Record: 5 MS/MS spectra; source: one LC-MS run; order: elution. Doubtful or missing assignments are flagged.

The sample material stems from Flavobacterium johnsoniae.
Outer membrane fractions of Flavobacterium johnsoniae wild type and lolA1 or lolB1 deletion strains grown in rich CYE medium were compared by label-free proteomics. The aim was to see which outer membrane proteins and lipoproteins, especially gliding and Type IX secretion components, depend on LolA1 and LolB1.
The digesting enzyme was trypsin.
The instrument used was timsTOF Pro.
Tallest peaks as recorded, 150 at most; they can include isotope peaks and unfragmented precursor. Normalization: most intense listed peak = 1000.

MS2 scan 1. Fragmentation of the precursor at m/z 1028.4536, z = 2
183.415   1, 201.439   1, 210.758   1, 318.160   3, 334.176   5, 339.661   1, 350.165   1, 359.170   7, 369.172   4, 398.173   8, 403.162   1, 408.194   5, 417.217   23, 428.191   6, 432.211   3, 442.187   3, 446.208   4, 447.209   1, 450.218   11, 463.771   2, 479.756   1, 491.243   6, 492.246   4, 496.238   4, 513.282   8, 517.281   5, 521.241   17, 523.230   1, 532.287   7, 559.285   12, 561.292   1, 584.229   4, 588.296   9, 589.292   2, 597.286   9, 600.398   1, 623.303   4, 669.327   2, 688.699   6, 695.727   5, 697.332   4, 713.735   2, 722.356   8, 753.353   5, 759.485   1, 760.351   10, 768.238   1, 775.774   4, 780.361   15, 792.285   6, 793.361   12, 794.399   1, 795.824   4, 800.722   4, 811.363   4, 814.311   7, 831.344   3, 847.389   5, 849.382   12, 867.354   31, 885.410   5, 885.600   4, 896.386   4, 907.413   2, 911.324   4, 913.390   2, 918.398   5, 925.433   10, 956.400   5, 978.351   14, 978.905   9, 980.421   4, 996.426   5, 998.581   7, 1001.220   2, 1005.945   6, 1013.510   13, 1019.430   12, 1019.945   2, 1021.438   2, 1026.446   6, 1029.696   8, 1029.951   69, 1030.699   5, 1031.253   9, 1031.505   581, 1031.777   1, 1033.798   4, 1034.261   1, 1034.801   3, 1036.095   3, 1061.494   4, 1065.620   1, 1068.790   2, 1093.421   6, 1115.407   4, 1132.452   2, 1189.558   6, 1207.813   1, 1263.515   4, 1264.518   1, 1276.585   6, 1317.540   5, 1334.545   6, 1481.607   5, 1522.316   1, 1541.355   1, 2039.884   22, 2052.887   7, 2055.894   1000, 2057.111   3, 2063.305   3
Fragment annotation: y4 at 521.241, y8 at 867.354, y10 at 1132.452, y11 at 1263.515, y12 at 1334.545, y15²⁺ at 849.382, y16²⁺ at 913.390, y17²⁺ at 978.905, b3 at 359.170, b4 at 446.208, b5 at 559.285, b6 at 722.356, b9 at 1061.494, b10 at 1189.558, b11 at 1276.585, y12-NH3 at 1317.540, b4-H2O at 428.191, b8-NH3 at 907.413, precursor-H2O²⁺ at 1019.430, precursor-NH3²⁺ at 1019.945, precursor at 2055.894, b4 13C at 447.209, y11 13C at 1264.518
Candidate: VMQSIYAMHQSGSDNMEK - 60%

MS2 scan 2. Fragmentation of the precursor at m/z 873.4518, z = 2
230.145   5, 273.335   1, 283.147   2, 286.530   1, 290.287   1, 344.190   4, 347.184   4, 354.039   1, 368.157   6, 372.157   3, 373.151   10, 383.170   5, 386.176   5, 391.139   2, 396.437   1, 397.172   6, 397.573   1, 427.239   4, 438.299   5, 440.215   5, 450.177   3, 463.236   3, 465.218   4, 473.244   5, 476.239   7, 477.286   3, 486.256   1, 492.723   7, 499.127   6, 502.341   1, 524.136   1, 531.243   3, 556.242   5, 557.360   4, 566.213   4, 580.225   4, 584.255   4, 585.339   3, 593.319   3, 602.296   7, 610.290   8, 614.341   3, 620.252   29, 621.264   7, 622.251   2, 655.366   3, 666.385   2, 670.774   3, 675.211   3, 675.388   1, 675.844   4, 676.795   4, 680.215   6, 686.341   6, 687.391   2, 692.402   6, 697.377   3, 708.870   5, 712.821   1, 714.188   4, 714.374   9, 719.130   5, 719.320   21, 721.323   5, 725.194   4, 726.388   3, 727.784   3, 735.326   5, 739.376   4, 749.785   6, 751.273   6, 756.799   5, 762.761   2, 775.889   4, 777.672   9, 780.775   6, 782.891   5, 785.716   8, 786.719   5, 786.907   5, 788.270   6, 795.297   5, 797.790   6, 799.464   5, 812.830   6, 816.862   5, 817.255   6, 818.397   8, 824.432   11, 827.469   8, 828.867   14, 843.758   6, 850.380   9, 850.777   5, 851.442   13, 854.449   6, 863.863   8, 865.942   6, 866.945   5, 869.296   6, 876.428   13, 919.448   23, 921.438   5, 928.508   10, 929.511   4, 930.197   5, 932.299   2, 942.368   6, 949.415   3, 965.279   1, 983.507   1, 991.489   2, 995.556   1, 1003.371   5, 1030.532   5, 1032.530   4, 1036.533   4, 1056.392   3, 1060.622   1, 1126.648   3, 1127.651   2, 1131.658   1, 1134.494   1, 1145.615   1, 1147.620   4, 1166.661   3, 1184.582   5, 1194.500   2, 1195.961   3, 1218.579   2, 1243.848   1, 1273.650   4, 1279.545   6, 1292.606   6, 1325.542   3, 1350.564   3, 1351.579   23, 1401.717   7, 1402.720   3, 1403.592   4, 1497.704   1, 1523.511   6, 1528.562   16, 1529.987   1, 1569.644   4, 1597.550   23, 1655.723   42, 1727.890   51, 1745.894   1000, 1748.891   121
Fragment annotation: y6 at 620.252, y7 at 719.320, y8 at 818.397, y9 at 919.448, y10 at 1032.530, y11 at 1145.615, y12 at 1273.650, b3 at 344.190, b4 at 473.244, b6 at 714.374, b7 at 827.469, b8 at 928.508, b10 at 1126.648, y4-NH3 at 386.176, b11-NH3 at 1166.661, a7 at 799.464, precursor at 1745.894, b8 13C at 929.511, b10 13C at 1127.651
Candidate: TKNEQLITVVGC[Carbamidomethyl]GGNR - 60%

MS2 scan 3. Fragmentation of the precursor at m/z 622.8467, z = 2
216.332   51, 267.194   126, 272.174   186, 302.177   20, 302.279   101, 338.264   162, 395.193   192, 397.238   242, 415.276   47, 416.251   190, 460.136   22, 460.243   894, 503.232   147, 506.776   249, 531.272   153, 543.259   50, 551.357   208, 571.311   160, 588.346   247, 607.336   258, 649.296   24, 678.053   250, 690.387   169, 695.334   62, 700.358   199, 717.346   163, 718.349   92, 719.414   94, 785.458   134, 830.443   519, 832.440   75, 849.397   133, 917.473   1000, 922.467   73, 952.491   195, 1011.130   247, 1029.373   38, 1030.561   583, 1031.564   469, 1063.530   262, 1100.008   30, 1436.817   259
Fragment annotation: y4 at 460.243, y5 at 531.272, y7 at 830.443, y8 at 917.473, y9 at 1030.561, b7 at 785.458, y9-H2O²⁺ at 506.776, y9 13C at 1031.564
Candidate: TIISIWAPESK - 99%
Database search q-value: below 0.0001

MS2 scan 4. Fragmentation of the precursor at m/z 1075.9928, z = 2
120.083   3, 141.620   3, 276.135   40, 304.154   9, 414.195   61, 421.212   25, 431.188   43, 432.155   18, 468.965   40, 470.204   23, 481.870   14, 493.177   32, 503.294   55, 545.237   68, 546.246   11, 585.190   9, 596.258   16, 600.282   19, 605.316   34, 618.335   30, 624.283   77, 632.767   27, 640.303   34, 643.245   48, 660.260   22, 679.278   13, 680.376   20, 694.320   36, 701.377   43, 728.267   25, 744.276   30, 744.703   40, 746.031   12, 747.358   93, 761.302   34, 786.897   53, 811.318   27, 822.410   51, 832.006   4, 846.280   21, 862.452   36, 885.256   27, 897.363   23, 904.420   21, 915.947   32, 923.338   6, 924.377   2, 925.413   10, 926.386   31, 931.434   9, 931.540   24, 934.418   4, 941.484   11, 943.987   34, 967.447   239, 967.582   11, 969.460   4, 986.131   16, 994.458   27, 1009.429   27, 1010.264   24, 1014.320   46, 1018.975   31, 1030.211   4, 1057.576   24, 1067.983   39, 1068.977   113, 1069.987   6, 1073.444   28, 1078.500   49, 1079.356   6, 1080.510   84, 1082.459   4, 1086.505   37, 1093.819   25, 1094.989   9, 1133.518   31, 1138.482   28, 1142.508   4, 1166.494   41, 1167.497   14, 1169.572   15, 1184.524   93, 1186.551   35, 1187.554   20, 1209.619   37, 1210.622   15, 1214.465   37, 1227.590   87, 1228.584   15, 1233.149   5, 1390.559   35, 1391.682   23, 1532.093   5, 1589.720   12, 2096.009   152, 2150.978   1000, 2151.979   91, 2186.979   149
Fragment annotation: y4 at 503.294, y6 at 747.358, y8 at 967.447, y9 at 1080.510, y10 at 1227.590, y17²⁺ at 1018.975, b4 at 414.195, b5 at 545.237, b6 at 660.260, b7 at 761.302, b8 at 924.377, b10 at 1184.524, y13-NH3 at 1589.720, b6-NH3 at 643.245, b7-NH3 at 744.276, b10-H2O at 1166.494, Imm-F at 120.083, b10-H2O 13C at 1167.497, y10 13C at 1228.584
Candidate: NGEIMDTYFLGYDESIQR - 99%
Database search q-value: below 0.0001

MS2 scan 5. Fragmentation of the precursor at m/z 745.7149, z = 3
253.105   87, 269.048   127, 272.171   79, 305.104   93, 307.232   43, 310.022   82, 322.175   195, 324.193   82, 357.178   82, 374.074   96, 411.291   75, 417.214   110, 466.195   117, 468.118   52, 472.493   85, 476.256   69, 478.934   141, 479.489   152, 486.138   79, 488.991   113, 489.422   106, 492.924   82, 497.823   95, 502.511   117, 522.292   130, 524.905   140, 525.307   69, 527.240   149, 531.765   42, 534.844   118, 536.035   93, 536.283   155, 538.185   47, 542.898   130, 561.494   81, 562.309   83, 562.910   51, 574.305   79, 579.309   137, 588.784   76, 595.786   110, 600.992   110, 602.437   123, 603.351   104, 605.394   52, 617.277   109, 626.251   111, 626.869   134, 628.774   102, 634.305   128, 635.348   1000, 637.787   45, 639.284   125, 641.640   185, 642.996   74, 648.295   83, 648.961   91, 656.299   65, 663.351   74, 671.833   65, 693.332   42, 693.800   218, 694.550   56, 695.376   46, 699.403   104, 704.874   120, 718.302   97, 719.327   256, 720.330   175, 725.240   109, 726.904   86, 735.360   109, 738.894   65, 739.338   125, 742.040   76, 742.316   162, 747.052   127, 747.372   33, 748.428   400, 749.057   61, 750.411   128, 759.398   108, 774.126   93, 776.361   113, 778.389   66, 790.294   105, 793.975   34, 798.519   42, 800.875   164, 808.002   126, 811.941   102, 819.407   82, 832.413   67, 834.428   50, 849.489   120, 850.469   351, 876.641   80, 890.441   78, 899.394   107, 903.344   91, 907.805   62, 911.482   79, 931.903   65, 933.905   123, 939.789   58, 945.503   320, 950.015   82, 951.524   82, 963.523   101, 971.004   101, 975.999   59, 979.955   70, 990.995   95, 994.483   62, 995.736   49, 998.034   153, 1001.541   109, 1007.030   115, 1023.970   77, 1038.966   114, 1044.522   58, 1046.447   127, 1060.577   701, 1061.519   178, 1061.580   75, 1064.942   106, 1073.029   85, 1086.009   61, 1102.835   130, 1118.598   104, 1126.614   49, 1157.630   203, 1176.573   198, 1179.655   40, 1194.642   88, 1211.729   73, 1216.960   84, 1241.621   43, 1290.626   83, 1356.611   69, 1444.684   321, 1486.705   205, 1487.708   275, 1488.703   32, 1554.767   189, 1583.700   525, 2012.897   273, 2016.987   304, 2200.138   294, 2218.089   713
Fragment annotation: y4 at 536.283, y5 at 635.348, y6 at 748.428, y7 at 849.489, y8 at 963.523, y9 at 1060.577, y11 at 1290.626, b4 at 476.256, b6 at 719.327, b7 at 832.413, b8 at 945.503, b13 at 1487.708, y10-H2O²⁺ at 579.309, b13-H2O²⁺ at 735.360, int. NEI at 357.178, b6 13C at 720.330, y9 13C at 1061.580, b13 13C at 1488.703
Candidate: AKEFNEILDDPNTIVVDFR - 90%
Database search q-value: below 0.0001